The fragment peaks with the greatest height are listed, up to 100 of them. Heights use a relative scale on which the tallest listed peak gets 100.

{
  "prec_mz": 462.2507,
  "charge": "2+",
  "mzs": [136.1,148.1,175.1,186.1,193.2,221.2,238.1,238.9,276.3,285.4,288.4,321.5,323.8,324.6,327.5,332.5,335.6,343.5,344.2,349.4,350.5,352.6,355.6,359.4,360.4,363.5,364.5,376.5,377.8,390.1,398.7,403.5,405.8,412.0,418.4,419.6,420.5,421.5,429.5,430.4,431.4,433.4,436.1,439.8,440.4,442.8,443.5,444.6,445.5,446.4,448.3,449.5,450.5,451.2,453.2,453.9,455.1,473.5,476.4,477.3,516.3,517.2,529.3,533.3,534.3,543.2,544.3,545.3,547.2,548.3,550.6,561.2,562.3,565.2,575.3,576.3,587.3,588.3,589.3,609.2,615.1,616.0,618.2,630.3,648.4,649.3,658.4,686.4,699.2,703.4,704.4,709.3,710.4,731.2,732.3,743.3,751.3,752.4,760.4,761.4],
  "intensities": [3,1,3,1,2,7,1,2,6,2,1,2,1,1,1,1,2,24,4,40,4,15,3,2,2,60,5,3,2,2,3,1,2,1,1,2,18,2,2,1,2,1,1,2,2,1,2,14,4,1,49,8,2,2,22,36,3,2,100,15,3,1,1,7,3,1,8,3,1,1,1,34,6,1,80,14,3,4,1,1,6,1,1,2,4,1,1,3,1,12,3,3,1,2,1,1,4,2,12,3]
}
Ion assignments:
175.1,y1 +R
276.3,y2 +T
363.5,y3 +S
476.4,y4 +I
575.3,y5 +V
703.4,y6 +Q
352.6,y6++
760.4,y7 +G
221.2,b2 +YG
349.4,b3 +Q
448.3,b4 +V
561.2,b5 +I
648.4,b6 +S
686.4,y6-NH3
343.5,y6-H2O++
431.4,b4-NH3
544.3,b5-NH3
453.2,precursor-H2O++
350.5,b3 isotope
364.5,y3 isotope
449.5,b4 isotope
477.3,y4 isotope
545.3,b5-NH3 isotope
562.3,b5 isotope
576.3,y5 isotope
649.3,b6 isotope
704.4,y6 isotope
761.4,y7 isotope
Peptide candidates:
#1 YGQVISTR (very high)
Calculated monoisotopic mass: 922.4872 Da
Precursor mass error: -0.4 ppm
Share of listed intensity explained: 73%
Bond coverage: 7 of 7
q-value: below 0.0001
From protein: Protein alan shepard (BEMITA_LOCUS8472, A0A9P0CAQ1)
Position in protein: 323-330
Protein's organism: Bemisia tabaci
Order not fixed by the main ion series: none

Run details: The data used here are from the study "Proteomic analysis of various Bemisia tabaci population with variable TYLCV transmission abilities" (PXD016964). Sample source (organism): Bemisia tabaci. Proteolysis was carried out with trypsin. Analysis was carried out on LTQ Orbitrap Velos. The fragment scans are low resolution (about ±0.5 m/z).